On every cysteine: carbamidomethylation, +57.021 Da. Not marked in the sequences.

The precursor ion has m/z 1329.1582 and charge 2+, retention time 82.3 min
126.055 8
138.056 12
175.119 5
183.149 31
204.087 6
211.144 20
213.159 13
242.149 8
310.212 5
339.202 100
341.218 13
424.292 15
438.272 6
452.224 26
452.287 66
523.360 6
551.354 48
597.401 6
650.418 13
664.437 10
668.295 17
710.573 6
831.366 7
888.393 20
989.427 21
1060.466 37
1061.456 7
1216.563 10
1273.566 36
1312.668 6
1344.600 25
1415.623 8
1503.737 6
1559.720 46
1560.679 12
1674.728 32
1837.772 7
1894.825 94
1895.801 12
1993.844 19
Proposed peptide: VLPIQLVGYDGSAAGGVATGYTDYNR
Reliability: 0.99
Lower-ranked matches: none in contention
PTMs: none; Molecular formula: C118H181N31O39; Calculated monoisotopic mass: 2656.3133 Da; Protein match: Spidroin-2 isoform X1 (409486, A0A7M7MP74); Residues: 122-147; Observed mass: 2656.302 Da; Residues the ladder does not order: V1-L2, I4-Q5, G11-A13, G16-V17, T22-D23, Y24-N25
Identified fragments:
internal PIQ: 339.202
y19: 1894.825
internal LPIQ: 452.287
b5: 551.354
y16: 1559.720
y9: 1060.466
y12: 1273.566
y17: 1674.728
internal LP-CO: 183.149
y3: 452.224
y13: 1344.600
y8: 989.427
internal LP: 211.144
y7: 888.393
y5: 668.295
b2: 213.159
internal QLV: 341.218
y11: 1216.563
b6: 664.437
internal IQ: 242.149
y6: 831.366
y18: 1837.772
a5: 523.360
y1: 175.119
b3: 310.212

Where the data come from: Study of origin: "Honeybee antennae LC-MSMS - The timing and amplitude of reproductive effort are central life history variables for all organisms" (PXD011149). This one is from Apis mellifera. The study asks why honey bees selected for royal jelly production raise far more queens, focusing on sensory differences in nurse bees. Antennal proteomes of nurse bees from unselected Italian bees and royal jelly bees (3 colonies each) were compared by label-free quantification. Protease: trypsin. Measured on Q Exactive.